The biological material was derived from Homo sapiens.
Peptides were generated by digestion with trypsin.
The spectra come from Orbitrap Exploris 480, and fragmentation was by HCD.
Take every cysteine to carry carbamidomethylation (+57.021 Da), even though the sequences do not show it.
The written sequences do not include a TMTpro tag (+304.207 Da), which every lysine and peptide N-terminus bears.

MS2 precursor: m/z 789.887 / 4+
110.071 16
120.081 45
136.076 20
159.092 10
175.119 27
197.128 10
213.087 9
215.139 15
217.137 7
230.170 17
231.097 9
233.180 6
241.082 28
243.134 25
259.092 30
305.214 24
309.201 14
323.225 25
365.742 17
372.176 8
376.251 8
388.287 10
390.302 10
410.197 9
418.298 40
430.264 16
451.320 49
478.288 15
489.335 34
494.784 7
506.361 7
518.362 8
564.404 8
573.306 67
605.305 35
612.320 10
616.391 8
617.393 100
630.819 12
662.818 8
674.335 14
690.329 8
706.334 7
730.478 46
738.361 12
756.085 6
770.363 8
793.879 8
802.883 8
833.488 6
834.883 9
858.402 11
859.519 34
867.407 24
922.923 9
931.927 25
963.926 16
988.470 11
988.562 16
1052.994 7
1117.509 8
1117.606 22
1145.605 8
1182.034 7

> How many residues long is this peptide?
23 residues long.

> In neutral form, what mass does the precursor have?
Evaluating 4 × (m/z − 1.00728) gives 3155.519 Da.

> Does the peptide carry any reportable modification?
Yes. To be listed: deamidation on N14 and oxidation on M15.

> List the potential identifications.
IAQLEEELEEEQSN(deam)M(ox)ELLNDRFR
Confidence: firm, 98%

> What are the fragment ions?
Imm-F at 120.081 | y1 at 175.119 | internal-LE-CO at 215.139 | internal-EE-CO at 231.097 | internal-EE-H2O at 241.082 | internal-LE at 243.134 | internal-EE at 259.092 | whole tag at 305.214 | internal-LEE at 372.176 | a1 at 390.302 | b1 at 418.298 | y3 at 478.288 | b2 at 489.335 | y9-CH4SO²⁺ at 573.306 | y9²⁺ at 605.305 | b3 at 617.393 | y10-CH4SO²⁺ at 630.819 | y10²⁺ at 662.818 | y11-CH4SO²⁺ at 674.335 | y5-NH3 at 690.329 | y11²⁺ at 706.334 | b4 at 730.478 | y12-CH4SO²⁺ at 738.361 | y12²⁺ at 770.363 | y13-CH4SO²⁺ at 802.883 | y13²⁺ at 834.883 | b5 at 859.519 | y15-CH4SO²⁺ at 931.927 | y15²⁺ at 963.926 | b6 at 988.562 | b7 at 1117.606 | y9-CH4SO at 1145.605

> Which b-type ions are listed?
b1, b2, b3, b4, b5, b6 and b7.